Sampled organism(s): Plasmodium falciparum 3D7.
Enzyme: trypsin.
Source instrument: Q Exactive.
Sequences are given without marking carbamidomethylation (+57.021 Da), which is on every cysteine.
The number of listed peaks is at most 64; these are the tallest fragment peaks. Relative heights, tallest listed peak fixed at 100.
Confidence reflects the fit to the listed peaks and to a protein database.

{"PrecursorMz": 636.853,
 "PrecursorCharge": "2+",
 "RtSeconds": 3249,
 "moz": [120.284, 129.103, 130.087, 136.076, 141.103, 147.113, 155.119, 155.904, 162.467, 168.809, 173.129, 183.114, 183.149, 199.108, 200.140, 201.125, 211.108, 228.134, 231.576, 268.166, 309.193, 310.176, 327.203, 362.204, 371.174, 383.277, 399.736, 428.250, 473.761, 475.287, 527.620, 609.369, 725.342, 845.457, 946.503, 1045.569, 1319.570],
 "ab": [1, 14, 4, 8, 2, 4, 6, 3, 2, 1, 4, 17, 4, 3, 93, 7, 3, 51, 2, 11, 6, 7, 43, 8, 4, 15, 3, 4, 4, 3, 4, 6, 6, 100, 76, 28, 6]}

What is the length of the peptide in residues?
The peptide is 12 residues long.

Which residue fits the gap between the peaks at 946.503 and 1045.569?
Difference 99.066, in line with valine (V) (residue mass 99.068).

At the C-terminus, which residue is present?
Lysine [K].

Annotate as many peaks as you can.
y1 (147.113), y4 (362.204), y5 (475.287), y8 (845.457), y9 (946.503), y10 (1045.569), b2 (228.134), b3 (327.203), b4 (428.250), y1-H2O (129.103), y1-NH3 (130.087), y2-NH3 (201.125), b2-NH3 (211.108), b3-H2O (309.193), b3-NH3 (310.176), a2 (200.140), int(TP) (199.108), int(PIC) (371.174)

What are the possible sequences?
NLVTPICLGSAK
Conf.: 99%

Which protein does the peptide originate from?
Elongation factor G, mitochondrial (PF3D7_1233000, Q8I592), residues 302 to 313.